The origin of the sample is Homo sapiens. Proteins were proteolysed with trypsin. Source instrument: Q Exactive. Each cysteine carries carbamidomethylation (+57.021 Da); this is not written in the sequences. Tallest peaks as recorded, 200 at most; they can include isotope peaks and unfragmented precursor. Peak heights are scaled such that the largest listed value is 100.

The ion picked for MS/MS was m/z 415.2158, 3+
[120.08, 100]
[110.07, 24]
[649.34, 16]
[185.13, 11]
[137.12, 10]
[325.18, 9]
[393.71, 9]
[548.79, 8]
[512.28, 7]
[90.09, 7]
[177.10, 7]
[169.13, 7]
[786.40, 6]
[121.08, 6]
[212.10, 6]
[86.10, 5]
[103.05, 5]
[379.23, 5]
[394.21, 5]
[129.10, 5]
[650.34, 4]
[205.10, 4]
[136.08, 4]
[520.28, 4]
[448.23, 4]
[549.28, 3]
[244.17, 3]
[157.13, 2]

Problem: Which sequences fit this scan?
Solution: FGGPVHHQAQR(+10)
Confidence: 99%

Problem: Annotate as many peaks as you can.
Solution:
110.07: imm(H)
120.08: imm(F)
121.08: imm(F) 13C
177.10: a2+
185.13: y1+
205.10: b2+
212.10: int GGP
325.18: y5++
393.71: y6++
394.21: y6++ 13C
512.28: y4+
520.28: y9++
548.79: y10++
649.34: y5+
650.34: y5+ 13C
786.40: y6+

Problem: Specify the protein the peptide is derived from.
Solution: ELAV-like protein 1 (ELAVL1, Q15717), residues 207 to 217.

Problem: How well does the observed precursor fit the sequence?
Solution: Calculated m/z 415.2155 implies an error of +0.8 ppm.

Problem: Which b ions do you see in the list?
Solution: b2.